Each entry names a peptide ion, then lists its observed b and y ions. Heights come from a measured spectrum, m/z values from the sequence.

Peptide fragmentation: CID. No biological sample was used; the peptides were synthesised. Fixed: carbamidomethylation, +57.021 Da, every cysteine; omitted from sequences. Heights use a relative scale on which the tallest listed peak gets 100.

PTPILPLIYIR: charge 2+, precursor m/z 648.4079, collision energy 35
ion at 549.358, 100 (y9 2+)
ion at 774.487, 18 (y6)
ion at 1097.708, 18 (y9)
ion at 522.329, 8 (b5)
ion at 887.571, 7 (y7)
ion at 199.108, 2 (b2)
ion at 409.245, 2 (b4)
ion at 599.882, 2 (y10 2+)

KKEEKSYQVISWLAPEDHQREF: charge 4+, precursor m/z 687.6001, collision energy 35
ion at 529.239, 100 (y8 2+)
ion at 757.855, 93 (y12 2+)
ion at 873.766, 86 (y21 3+)
ion at 814.397, 58 (y13 2+)
ion at 845.962, 56 (b14 2+)
ion at 1057.470, 56 (y8)
ion at 617.346, 49 (b10 2+)
ion at 564.757, 42 (y9 2+)
ion at 753.901, 37 (b12 2+)
ion at 810.443, 36 (b13 2+)
ion at 831.374, 32 (y6)
ion at 714.339, 31 (y11 2+)
ion at 621.299, 30 (y10 2+)
ion at 863.931, 27 (y14 2+)
ion at 560.803, 24 (b9 2+)
ion at 660.862, 15 (b11 2+)
ion at 716.347, 15 (y5)
ion at 1128.507, 14 (y9)
ion at 745.039, 13 (y18 3+)
ion at 358.677, 12 (y5 2+)
ion at 511.269, 12 (b8 2+)
ion at 579.289, 12 (y4)
ion at 788.054, 10 (y19 3+)
ion at 1016.523, 10 (b17 2+)
ion at 416.191, 9 (y6 2+)
ion at 543.267, 9 (y13 3+)
ion at 643.377, 8 (b5)
ion at 960.417, 8 (y7)
ion at 451.230, 7 (y3)
ion at 502.937, 7 (b12 3+)
ion at 959.009, 7 (b16 2+)
ion at 447.240, 6 (b7 2+)
ion at 1120.600, 6 (b9)
ion at 596.661, 5 (b15 3+)
ion at 893.473, 5 (b7)
ion at 927.960, 5 (y15 2+)
ion at 1021.531, 5 (b8)
ion at 515.282, 4 (b4)
ion at 818.424, 4 (b20 3+)
ion at 480.712, 3 (y7 2+)
ion at 505.572, 3 (y12 3+)
ion at 618.976, 3 (y15 3+)
ion at 639.675, 3 (b16 3+)
ion at 673.330, 3 (y16 3+)
ion at 678.018, 3 (b17 3+)
ion at 730.409, 3 (b6)
ion at 861.438, 3 (b21 3+)
ion at 894.488, 3 (b15 2+)
ion at 1053.008, 3 (y17 2+)
ion at 1233.684, 3 (b10)
ion at 1241.591, 3 (y10)
ion at 257.197, 2 (b2)
ion at 341.182, 2 (b8 3+)
ion at 386.240, 2 (b3)
ion at 440.910, 2 (b11 3+)
ion at 540.631, 2 (b13 3+)
ion at 723.704, 2 (b18 3+)
ion at 1009.492, 2 (y16 2+)
ion at 476.562, 1 (y11 3+)
ion at 766.390, 1 (b19 3+)

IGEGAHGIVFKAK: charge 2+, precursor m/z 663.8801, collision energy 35
ion at 590.827, 100 (b12 2+)
ion at 762.487, 99 (y7)
ion at 899.546, 93 (y8)
ion at 607.338, 91 (y12 2+)
ion at 555.309, 80 (b11 2+)
ion at 514.306, 71 (y10 2+)
ion at 565.273, 61 (b6)
ion at 981.515, 60 (b10)
ion at 735.378, 57 (b8)
ion at 834.447, 56 (b9)
ion at 1109.610, 54 (b11)
ion at 578.827, 37 (y11 2+)
ion at 592.382, 37 (y5)
ion at 493.313, 30 (y4)
ion at 450.277, 20 (y8 2+)
ion at 970.583, 17 (y9)
ion at 1027.605, 17 (y10)
ion at 622.294, 14 (b7)
ion at 705.466, 14 (y6)
ion at 218.150, 13 (y2)
ion at 485.795, 13 (y9 2+)
ion at 1180.647, 11 (b12)
ion at 346.245, 9 (y3)
ion at 428.214, 9 (b5)
ion at 381.747, 7 (y7 2+)
ion at 357.177, 6 (b4)
ion at 300.155, 4 (b3)
ion at 311.651, 4 (b7 2+)
ion at 491.261, 4 (b10 2+)
ion at 353.237, 3 (y6 2+)
ion at 417.727, 3 (b9 2+)
ion at 1156.647, 3 (y11)
ion at 1213.669, 3 (y12)
ion at 283.140, 1 (b6 2+)

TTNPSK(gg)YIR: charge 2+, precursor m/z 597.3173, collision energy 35
ion at 496.270, 100 (y7 2+)
ion at 877.489, 66 (y6)
ion at 439.248, 23 (y6 2+)
ion at 991.532, 18 (y7)
ion at 451.266, 13 (y3)
ion at 203.103, 7 (b2)
ion at 546.793, 7 (y8 2+)
ion at 780.436, 6 (y5)
ion at 1019.516, 6 (b8)
ion at 693.404, 5 (y4)
ion at 288.203, 4 (y2)
ion at 317.146, 4 (b3)
ion at 390.722, 4 (y5 2+)
ion at 175.119, 3 (y1)
ion at 743.368, 3 (b6)
ion at 501.230, 2 (b5)
ion at 906.432, 2 (b7)

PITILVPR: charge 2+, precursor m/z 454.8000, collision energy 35
ion at 698.456, 100 (y6)
ion at 484.324, 35 (y4)
ion at 211.144, 25 (b2)
ion at 371.240, 25 (y3)
ion at 597.408, 20 (y5)
ion at 312.192, 16 (b3)
ion at 425.276, 13 (b4)
ion at 538.360, 12 (b5)
ion at 272.172, 9 (y2)
ion at 637.428, 5 (b6)
ion at 175.119, 3 (y1)
ion at 811.540, 3 (y7)
ion at 406.274, 1 (y7 2+)

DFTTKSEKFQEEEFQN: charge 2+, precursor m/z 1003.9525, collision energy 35
ion at 937.463, 100 (b8)
ion at 946.439, 44 (y15 2+)
ion at 1212.589, 28 (b10)
ion at 1341.632, 24 (b11)
ion at 1414.612, 23 (y11)
ion at 1470.675, 23 (b12)
ion at 1599.717, 23 (b13)
ion at 809.368, 22 (b7)
ion at 1084.531, 20 (b9)
ion at 873.896, 19 (b14 2+)
ion at 872.905, 16 (y14 2+)
ion at 1198.537, 16 (y9)
ion at 1746.786, 15 (b14)
ion at 800.362, 14 (b13 2+)
ion at 923.374, 13 (y7)
ion at 1070.443, 9 (y8)
ion at 822.381, 8 (y13 2+)
ion at 1327.580, 8 (y10)
ion at 680.325, 7 (b6)
ion at 408.188, 6 (y3)
ion at 795.316, 6 (y6)
ion at 666.273, 5 (y5)
ion at 593.293, 4 (b5)
ion at 671.320, 4 (b11 2+)
ion at 1542.707, 4 (y12)
ion at 465.198, 3 (b4)
ion at 537.230, 3 (y4)
ion at 664.294, 3 (y10 2+)
ion at 735.841, 3 (b12 2+)
ion at 771.857, 3 (y12 2+)
ion at 364.150, 2 (b3)
ion at 599.772, 2 (y9 2+)
ion at 707.810, 1 (y11 2+)

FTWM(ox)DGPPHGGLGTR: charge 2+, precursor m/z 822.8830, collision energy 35
ion at 948.392, 100 (b8)
ion at 697.265, 37 (b5)
ion at 560.315, 26 (y6)
ion at 891.480, 26 (y9)
ion at 698.825, 25 (y13 2+)
ion at 794.427, 17 (y8)
ion at 1063.528, 17 (y11)
ion at 1085.451, 14 (b9)
ion at 754.286, 9 (b6)
ion at 503.294, 8 (y5)
ion at 749.349, 6 (y14 2+)
ion at 1312.578, 6 (b12)
ion at 474.754, 5 (y10 2+)
ion at 582.238, 5 (b4)
ion at 605.785, 5 (y12 2+)
ion at 1210.563, 5 (y12)
ion at 1470.647, 5 (b14)
ion at 333.188, 3 (y3)
ion at 446.272, 3 (y4)
ion at 532.268, 3 (y11 2+)
ion at 543.229, 3 (b9 2+)
ion at 685.303, 3 (b13 2+)
ion at 735.827, 3 (b14 2+)
ion at 1142.472, 3 (b10)
ion at 1199.494, 3 (b11)
ion at 435.203, 2 (b3)
ion at 656.793, 2 (b12 2+)
ion at 1369.599, 2 (b13)
ion at 1396.643, 2 (y13)

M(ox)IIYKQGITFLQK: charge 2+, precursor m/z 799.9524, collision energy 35
ion at 1225.694, 100 (y10)
ion at 669.893, 70 (y11 2+)
ion at 374.211, 63 (b3)
ion at 1062.631, 60 (y9)
ion at 934.536, 57 (y8)
ion at 636.372, 55 (y5)
ion at 1338.778, 45 (y11)
ion at 1324.733, 35 (b11)
ion at 806.477, 31 (y7)
ion at 535.324, 26 (y4)
ion at 613.351, 26 (y10 2+)
ion at 963.533, 21 (b8)
ion at 537.274, 18 (b4)
ion at 261.127, 16 (b2)
ion at 1211.649, 16 (b10)
ion at 1452.792, 16 (b12)
ion at 388.255, 15 (y3)
ion at 1064.581, 15 (b9)
ion at 665.369, 14 (b5)
ion at 749.456, 13 (y6)
ion at 606.328, 12 (b10 2+)
ion at 726.900, 11 (b12 2+)
ion at 662.870, 10 (b11 2+)
ion at 275.171, 8 (y2)
ion at 375.231, 8 (y6 2+)
ion at 532.794, 6 (b9 2+)
ion at 850.449, 6 (b7)
ion at 531.819, 5 (y9 2+)
ion at 793.428, 4 (b6)
ion at 425.728, 3 (b7 2+)
ion at 397.217, 2 (b6 2+)
ion at 467.771, 2 (y8 2+)
ion at 482.270, 2 (b8 2+)
ion at 1451.862, 1 (y12)

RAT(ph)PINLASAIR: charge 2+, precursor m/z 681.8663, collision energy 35
ion at 954.573, 100 (y9)
ion at 409.160, 7 (b3)
ion at 228.146, 5 (b2)
ion at 619.296, 4 (b5)
ion at 517.309, 3 (y5)
ion at 603.816, 3 (y11 2+)
ion at 630.393, 3 (y6)
ion at 744.436, 3 (y7)
ion at 568.297, 2 (y10 2+)
ion at 1188.614, 2 (b11)
ion at 288.203, 1 (y2)
ion at 446.272, 1 (y4)
ion at 538.268, 1 (b10 2+)
ion at 594.810, 1 (b11 2+)
ion at 733.339, 1 (b6)
ion at 857.520, 1 (y8)
ion at 917.460, 1 (b8)
ion at 1135.587, 1 (y10)